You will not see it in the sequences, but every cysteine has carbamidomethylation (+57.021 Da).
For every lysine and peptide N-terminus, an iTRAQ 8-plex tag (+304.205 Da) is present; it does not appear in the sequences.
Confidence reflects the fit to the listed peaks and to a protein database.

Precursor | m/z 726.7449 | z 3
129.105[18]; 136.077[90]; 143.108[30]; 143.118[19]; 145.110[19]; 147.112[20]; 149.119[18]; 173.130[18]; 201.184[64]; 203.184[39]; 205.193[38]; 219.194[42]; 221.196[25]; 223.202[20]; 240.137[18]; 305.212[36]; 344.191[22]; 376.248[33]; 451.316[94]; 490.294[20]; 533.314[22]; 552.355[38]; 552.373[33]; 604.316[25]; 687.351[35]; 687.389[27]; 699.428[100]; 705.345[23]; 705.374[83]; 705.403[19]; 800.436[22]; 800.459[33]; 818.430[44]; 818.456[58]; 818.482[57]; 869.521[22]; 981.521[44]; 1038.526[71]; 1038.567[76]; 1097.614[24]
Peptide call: ANNTLYGLSAGIFTK (0.99)
PTMs: only the fixed ones | Calculated mass: 2177.2306 Da | Precursor error: -8.1 ppm | Source protein: Aldehyde dehydrogenase domain-containing protein (ALDH1A1, A0ABI7Y9T4) | Residues: 421-435 | Protein's organism: Felis catus | Order taken from the database: N3-T4, L8-I12
Peak assignments:
129.105[18] [?]; 136.077[90] [immonium Y]; 143.108[30] [?]; 143.118[19] [?]; 145.110[19] [?]; 147.112[20] [?]; 149.119[18] [?]; 173.130[18] [?]; 201.184[64] [?]; 203.184[39] [?]; 205.193[38] [?]; 219.194[42] [?]; 221.196[25] [?]; 223.202[20] [?]; 240.137[18] [?]; 305.212[36] [cleaved tag]; 344.191[22] [?]; 376.248[33] [b(1)]; 451.316[94] [y(1)]; 490.294[20] [b(2)]; 533.314[22] [?]; 552.355[38] [?]; 552.373[33] [y(2)]; 604.316[25] [?]; 687.351[35] [?]; 687.389[27] [?]; 699.428[100] [y(3)]; 705.345[23] [?]; 705.374[83] [b(4)]; 705.403[19] [?]; 800.436[22] [?]; 800.459[33] [b(5)-H2O]; 818.430[44] [?]; 818.456[58] [b(5)]; 818.482[57] [?]; 869.521[22] [?]; 981.521[44] [b(6)]; 1038.526[71] [?]; 1038.567[76] [b(7)]; 1097.614[24] [?]

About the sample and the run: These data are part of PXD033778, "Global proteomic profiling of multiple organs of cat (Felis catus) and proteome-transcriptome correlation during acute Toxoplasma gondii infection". The analysed material came from Felis catus. Recorded for this sample: time: 7 days post-infection. Enzyme: trypsin. Which instrument? TripleTOF 5600.